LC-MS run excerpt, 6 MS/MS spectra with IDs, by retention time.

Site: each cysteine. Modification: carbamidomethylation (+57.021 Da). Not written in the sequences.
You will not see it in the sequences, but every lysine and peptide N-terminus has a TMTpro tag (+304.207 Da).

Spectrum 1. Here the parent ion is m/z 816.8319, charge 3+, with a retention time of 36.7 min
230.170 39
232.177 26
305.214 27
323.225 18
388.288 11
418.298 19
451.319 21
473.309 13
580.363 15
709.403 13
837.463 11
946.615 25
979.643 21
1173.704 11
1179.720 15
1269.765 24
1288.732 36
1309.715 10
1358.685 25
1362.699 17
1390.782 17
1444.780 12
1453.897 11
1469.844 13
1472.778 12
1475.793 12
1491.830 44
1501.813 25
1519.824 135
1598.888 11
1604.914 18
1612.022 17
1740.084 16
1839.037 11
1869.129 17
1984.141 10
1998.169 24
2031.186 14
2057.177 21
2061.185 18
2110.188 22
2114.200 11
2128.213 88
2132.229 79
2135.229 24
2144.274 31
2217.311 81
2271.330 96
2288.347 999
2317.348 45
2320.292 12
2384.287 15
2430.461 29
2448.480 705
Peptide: LKEAEKQEEK, 90%
Mods: only the fixed ones
Elemental formula: C84[13C]28H190N18[15N]8O32
Calculated mass: 2447.4742 Da
Precursor mass error: -0.1 ppm
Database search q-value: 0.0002
Order not shown by the fragments: A4-E5
Peak identities: y1 = 451.319 | y2 = 580.363 | y3 = 709.403 | y4 = 837.463 | y5 = 1269.765 | y7 = 1469.844 | y8 = 1598.888 | y9 = 2031.186 | b1 = 418.298 | b3 = 979.643 | b5 = 1179.720 | b6 = 1612.022 | b7 = 1740.084 | b8 = 1869.129 | b9 = 1998.169 | precursor = 2448.480 | whole tag = 305.214

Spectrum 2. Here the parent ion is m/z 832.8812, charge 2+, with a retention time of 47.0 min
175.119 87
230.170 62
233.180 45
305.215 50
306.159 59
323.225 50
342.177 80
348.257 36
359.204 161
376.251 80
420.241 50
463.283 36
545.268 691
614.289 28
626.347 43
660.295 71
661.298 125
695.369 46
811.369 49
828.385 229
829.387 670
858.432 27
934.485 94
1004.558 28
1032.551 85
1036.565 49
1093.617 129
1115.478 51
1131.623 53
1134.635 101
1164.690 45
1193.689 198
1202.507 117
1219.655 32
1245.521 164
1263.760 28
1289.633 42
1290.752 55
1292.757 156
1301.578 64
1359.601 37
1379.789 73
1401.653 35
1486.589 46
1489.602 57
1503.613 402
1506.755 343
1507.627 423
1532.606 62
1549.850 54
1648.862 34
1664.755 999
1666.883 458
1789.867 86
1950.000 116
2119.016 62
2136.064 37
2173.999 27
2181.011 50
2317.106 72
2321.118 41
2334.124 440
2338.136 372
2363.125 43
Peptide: DFQYNEEEMR, 90%
Mods: only the fixed ones
Elemental formula: C65[13C]7H106N16[15N]2O25S
Calculated mass: 1663.7473 Da
Precursor mass error: +0.3 ppm
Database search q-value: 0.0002
Order not shown by the fragments: F2-Q3, N5-E8
Peak identities: y1 = 175.119 | y2 = 306.159 | y9 = 1245.521 | b1 = 420.241 | b3 = 695.369 | b4 = 858.432 | b8 = 1359.601 | precursor = 1664.755 | whole tag = 305.215

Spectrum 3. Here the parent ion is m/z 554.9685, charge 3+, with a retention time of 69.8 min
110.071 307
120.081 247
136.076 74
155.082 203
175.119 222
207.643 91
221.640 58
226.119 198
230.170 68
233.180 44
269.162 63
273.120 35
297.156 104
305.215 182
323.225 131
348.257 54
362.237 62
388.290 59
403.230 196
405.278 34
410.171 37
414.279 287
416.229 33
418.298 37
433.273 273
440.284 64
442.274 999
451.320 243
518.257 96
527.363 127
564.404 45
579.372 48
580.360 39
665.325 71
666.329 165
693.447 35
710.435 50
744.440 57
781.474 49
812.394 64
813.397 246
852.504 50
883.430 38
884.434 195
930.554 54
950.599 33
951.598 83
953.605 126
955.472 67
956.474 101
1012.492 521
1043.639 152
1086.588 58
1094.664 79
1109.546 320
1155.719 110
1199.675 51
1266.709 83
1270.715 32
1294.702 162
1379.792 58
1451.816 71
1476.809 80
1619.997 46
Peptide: HIPGAAFFDIDR, 99%
Mods: only the fixed ones
Elemental formula: C71[13C]7H116N18[15N]2O20
Calculated mass: 1661.8850 Da
Precursor mass error: -0.8 ppm
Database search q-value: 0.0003
Organism: Rattus norvegicus
Order not shown by the fragments: I2-A5, I10-D11
Peak identities: y1 = 175.119 | y3 = 403.230 | y4 = 518.257 | y5 = 665.325 | y6 = 812.394 | y7 = 883.430 | b1 = 442.274 | b1 2+ = 221.640 | y2-NH3 = 273.120 | a1 = 414.279 | a2 = 527.363 | PGA internal = 226.119 | PGAA internal = 297.156 | FFD internal = 410.171 | H immonium = 110.071 | F immonium = 120.081 | whole tag = 305.215

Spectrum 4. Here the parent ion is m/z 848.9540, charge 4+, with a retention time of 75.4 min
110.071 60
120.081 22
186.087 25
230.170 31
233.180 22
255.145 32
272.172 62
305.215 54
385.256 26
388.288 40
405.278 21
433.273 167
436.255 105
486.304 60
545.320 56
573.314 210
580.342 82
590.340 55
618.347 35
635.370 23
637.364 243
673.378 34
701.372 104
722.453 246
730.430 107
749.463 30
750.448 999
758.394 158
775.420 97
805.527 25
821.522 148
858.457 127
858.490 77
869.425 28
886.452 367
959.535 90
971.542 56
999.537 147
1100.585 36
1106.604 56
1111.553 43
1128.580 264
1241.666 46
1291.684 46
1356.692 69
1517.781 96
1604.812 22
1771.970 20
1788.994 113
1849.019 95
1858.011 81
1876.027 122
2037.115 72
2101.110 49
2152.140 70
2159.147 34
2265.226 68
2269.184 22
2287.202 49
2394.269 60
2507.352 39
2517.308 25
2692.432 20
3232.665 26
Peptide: MHQGQLEIDKSPEGQFTQLMTLPR, 99%
Mods: only the fixed ones
Elemental formula: C136[13C]14H244N36[15N]4O44S2
Calculated mass: 3391.7878 Da
Precursor mass error: -0.3 ppm
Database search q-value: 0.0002
Organism: Rattus norvegicus
Order not shown by the fragments: P12-E13, L19-M20, P23-R24
Peak identities: y2 = 272.172 | y3 = 385.256 | y4 = 486.304 | y6 = 730.430 | y7 = 858.490 | y8 = 959.535 | y9 = 1106.604 | y11 = 1291.684 | y13 = 1517.781 | y14 = 1604.812 | y15 = 2037.115 | y16 = 2152.140 | y17 = 2265.226 | y18 = 2394.269 | y19 = 2507.352 | y21 = 2692.432 | b1 = 436.255 | b2 = 573.314 | b3 = 701.372 | b4 = 758.394 | b5 = 886.452 | b6 = 999.537 | b7 = 1128.580 | b8 = 1241.666 | b9 = 1356.692 | b10 = 1788.994 | b11 = 1876.027 | b14 = 2159.147 | b15 = 2287.202 | y2-NH3 = 255.145 | b5-NH3 = 869.425 | b7-NH3 = 1111.553 | b10-NH3 = 1771.970 | b11-H2O = 1858.011 | b15-H2O = 2269.184 | b17-H2O = 2517.308 | a2 = 545.320 | a3 = 673.378 | a5 = 858.457 | a6 = 971.542 | a7 = 1100.585 | QG internal = 186.087 | DKS internal = 635.370 | H immonium = 110.071 | F immonium = 120.081 | whole tag = 305.215

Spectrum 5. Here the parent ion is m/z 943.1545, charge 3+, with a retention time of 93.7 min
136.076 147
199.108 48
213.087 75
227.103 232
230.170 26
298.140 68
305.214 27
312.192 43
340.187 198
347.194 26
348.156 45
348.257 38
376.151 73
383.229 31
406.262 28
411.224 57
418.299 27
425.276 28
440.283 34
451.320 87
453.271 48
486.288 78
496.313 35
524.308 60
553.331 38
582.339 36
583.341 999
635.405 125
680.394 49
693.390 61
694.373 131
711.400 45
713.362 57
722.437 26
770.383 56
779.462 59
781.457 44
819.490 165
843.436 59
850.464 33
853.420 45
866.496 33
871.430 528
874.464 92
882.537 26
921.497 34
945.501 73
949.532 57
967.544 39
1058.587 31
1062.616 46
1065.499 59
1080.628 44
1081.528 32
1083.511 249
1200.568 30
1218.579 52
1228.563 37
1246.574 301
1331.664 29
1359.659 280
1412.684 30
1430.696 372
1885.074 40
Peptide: FIDVSTLCEM(+15.99)LDYTPSPSK, 90%
Mods: oxidation on M10
Elemental formula: C113[13C]14H201N23[15N]4O40S2
Calculated mass: 2826.4317 Da
Precursor mass error: +3.5 ppm
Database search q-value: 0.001
Organism: Rattus norvegicus
Order not shown by the fragments: F1-D3, C8-T14, P17-S18
Peak identities: y1 = 451.320 | y3 = 635.405 | y4 = 722.437 | y5 = 819.490 | b3 = 680.394 | b4 = 779.462 | b5 = 866.496 | b6 = 967.544 | b7 = 1080.628 | b6-H2O = 949.532 | b7-H2O = 1062.616 | Y immonium = 136.076 | whole tag = 305.214

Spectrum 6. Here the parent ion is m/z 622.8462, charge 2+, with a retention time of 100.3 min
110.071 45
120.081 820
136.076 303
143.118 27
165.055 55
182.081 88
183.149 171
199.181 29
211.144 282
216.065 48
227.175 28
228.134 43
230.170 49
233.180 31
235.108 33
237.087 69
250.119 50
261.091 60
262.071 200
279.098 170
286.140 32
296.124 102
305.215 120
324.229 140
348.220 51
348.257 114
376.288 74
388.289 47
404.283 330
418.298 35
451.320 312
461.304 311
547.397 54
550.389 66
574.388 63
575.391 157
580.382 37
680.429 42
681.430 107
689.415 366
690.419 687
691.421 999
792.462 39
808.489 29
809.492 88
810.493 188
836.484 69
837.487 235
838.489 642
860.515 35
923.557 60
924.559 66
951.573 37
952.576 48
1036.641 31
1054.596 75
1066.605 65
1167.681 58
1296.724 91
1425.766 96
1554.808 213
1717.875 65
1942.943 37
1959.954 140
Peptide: VGIDFLNY, 99%
Mods: only the fixed ones
Elemental formula: C53[13C]7H90N10[15N]2O16
Calculated mass: 1243.6773 Da
Precursor mass error: +0.4 ppm
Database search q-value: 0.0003
Organism: Rattus norvegicus
Order not shown by the fragments: none
Peak identities: y1 = 182.081 | y2 = 296.124 | b1 = 404.283 | b2 = 461.304 | b3 = 574.388 | b4 = 689.415 | b5 = 836.484 | y2-NH3 = 279.098 | a1 = 376.288 | a5 = 808.489 | GID internal = 286.140 | F immonium = 120.081 | Y immonium = 136.076 | whole tag = 305.215

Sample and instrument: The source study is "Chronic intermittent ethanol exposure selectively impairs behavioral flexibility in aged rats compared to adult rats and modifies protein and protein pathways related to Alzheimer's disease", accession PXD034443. Source species: Rattus norvegicus. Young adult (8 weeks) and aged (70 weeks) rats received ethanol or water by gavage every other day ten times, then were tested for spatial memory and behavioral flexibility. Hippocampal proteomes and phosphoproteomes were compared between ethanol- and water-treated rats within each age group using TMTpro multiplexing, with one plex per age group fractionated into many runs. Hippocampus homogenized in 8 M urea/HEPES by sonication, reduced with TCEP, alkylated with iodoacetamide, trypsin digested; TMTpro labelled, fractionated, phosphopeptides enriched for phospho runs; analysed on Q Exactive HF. Recorded for this sample: material: hippocampus; time: aged (70 weeks old at start); tmt mix: ethanol gavage and water gavage rats; fraction: 7. Protein digestion was performed with trypsin. The mass spectrometer used for acquisition was Q Exactive HF.